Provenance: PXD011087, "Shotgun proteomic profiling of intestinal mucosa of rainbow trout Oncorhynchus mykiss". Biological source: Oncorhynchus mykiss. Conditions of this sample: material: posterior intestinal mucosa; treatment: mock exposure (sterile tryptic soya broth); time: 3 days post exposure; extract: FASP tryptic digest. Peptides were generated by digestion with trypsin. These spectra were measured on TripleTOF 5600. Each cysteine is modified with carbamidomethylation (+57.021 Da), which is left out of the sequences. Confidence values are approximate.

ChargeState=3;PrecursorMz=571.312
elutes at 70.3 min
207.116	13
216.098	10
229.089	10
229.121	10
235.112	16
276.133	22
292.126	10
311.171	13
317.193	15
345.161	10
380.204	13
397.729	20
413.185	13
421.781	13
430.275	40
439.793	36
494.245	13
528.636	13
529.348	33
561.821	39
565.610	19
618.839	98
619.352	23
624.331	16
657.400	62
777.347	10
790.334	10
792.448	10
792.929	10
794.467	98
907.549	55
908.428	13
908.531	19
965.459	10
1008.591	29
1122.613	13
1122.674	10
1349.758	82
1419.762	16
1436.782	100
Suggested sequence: AGFSLNNTLHQVLAAR, probability 99%
Chemical formula: C75H122N24O22; Observed mass: 1710.914 Da; Residues whose order the peaks leave open: A1-G2, A14-R16
Explained peaks: {"y3 +AAR": 317.19, "y4 +L": 430.28, "y5 +V": 529.35, "y6 +Q": 657.40, "y7 +H": 794.47, "y7²⁺": 397.73, "y8 +L": 907.55, "y9 +T": 1008.59, "y10²⁺ +N": 561.82, "y11²⁺ +N": 618.84, "y12 +L": 1349.76, "y13 +S": 1436.78, "y14²⁺ +F": 792.45, "b3 +AGF": 276.13, "y13-NH3": 1419.76, "b4-H2O": 345.16, "int. NT": 216.10, "int. GFS": 292.13}